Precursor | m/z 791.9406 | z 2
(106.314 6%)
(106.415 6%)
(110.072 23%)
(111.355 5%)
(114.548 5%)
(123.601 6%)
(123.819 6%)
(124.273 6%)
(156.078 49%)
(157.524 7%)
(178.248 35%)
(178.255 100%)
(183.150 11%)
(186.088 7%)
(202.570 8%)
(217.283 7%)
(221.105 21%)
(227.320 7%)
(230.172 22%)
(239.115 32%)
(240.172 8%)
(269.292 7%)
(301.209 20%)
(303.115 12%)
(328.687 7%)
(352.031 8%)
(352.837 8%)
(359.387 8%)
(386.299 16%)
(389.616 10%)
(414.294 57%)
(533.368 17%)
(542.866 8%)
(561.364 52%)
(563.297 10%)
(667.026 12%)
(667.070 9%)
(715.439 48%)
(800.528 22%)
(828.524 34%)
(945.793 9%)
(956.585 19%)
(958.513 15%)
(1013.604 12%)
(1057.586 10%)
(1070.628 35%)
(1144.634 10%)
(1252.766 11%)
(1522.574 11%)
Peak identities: 156.078 = y1 +H, 303.115 = y2 +M[+15.9949], 301.209 = b1 +[+229.1629]-A, 414.294 = b2 +I, 561.364 = b3 +F, 715.439 = b5 +PG, 828.524 = b6 +I, 956.585 = b7 +Q, 1013.604 = b8 +G, 1070.628 = b9 +G, 239.115 = y2-CH4SO, 563.297 = y6-CH4SO, 958.513 = y10-CH4SO, 386.299 = a2, 533.368 = a3, 800.528 = a6, 186.088 = QG internal, 110.072 = imm H, 230.172 = cleaved tag
Ranking:
#1 [+229.1629]-AIFPGIQGGPLM[+15.9949]H (confidence 98%)
Mods: a TMT 6/10/11-plex tag on the N-terminus and oxidation on M12; Elemental formula: C70[13C]4H116N17[15N]O18S; Calculated monoisotopic mass: 1581.8540 Da; Precursor error: +8.0 ppm; Bond coverage: 10 of 12; From protein: Serine hydroxymethyltransferase (glyA, B8FZ69); Observed mass: 1581.867 Da; Cleavage: one end was not made by the enzyme

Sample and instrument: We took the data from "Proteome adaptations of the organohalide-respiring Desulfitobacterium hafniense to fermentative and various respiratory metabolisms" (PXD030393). Organism: Desulfitobacterium hafniense DCB-2. Recorded for this sample: strain: DCB-2; material: cells; extract: OFF-Gel peptide fraction; fraction: 10. The sample was digested using trypsin. Precursors were fragmented using HCD; instrument: Orbitrap Fusion Lumos.